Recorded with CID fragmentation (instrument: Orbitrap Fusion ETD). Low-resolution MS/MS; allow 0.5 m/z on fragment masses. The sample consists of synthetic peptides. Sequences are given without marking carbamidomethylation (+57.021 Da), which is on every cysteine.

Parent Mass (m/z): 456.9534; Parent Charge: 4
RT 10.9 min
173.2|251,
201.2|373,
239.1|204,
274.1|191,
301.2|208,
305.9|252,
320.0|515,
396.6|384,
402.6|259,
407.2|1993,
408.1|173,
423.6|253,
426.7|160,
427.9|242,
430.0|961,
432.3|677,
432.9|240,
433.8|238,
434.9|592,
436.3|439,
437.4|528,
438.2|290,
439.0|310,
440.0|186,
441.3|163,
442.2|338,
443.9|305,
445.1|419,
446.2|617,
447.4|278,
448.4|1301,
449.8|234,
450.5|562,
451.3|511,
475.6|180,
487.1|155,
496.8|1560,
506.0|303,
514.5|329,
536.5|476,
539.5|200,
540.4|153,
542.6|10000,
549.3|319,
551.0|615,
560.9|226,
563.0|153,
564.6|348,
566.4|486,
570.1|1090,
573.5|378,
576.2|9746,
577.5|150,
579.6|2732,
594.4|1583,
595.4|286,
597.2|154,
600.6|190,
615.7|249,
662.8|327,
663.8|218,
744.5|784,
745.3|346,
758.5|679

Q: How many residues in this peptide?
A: Residue count: 14.

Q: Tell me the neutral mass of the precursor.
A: The neutral mass is 1823.784 Da, from (m/z − 1.00728) × 4.

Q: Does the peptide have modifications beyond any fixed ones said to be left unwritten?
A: The answer is no.

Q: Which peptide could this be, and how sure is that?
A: VTHYHCTRENCGYK 0.99

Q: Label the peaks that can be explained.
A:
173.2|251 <a2>,
201.2|373 <b2>,
239.1|204 <unknown>,
274.1|191 <unknown>,
301.2|208 <unknown>,
305.9|252 <unknown>,
320.0|515 <unknown>,
396.6|384 <unknown>,
402.6|259 <unknown>,
407.2|1993 <unknown>,
408.1|173 <unknown>,
423.6|253 <unknown>,
426.7|160 <unknown>,
427.9|242 <unknown>,
430.0|961 <unknown>,
432.3|677 <unknown>,
432.9|240 <unknown>,
433.8|238 <unknown>,
434.9|592 <unknown>,
436.3|439 <unknown>,
437.4|528 <unknown>,
438.2|290 <unknown>,
439.0|310 <unknown>,
440.0|186 <unknown>,
441.3|163 <unknown>,
442.2|338 <unknown>,
443.9|305 <unknown>,
445.1|419 <unknown>,
446.2|617 <unknown>,
447.4|278 <unknown>,
448.4|1301 <unknown>,
449.8|234 <unknown>,
450.5|562 <unknown>,
451.3|511 <unknown>,
475.6|180 <unknown>,
487.1|155 <unknown>,
496.8|1560 <y11^3>,
506.0|303 <unknown>,
514.5|329 <unknown>,
536.5|476 <unknown>,
539.5|200 <unknown>,
540.4|153 <unknown>,
542.6|10000 <y12^3>,
549.3|319 <unknown>,
551.0|615 <unknown>,
560.9|226 <unknown>,
563.0|153 <unknown>,
564.6|348 <unknown>,
566.4|486 <unknown>,
570.1|1090 <y13-18^3>,
573.5|378 <unknown>,
576.2|9746 <y13^3>,
577.5|150 <unknown>,
579.6|2732 <unknown>,
594.4|1583 <y9^2>,
595.4|286 <unknown>,
597.2|154 <unknown>,
600.6|190 <unknown>,
615.7|249 <unknown>,
662.8|327 <y10^2>,
663.8|218 <unknown>,
744.5|784 <unknown>,
745.3|346 <unknown>,
758.5|679 <unknown>

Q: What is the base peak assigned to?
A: m/z: 542.6 | Ion: y12^3 | Description: the last 12 residues (HYHCTRENCGYK), charge 3+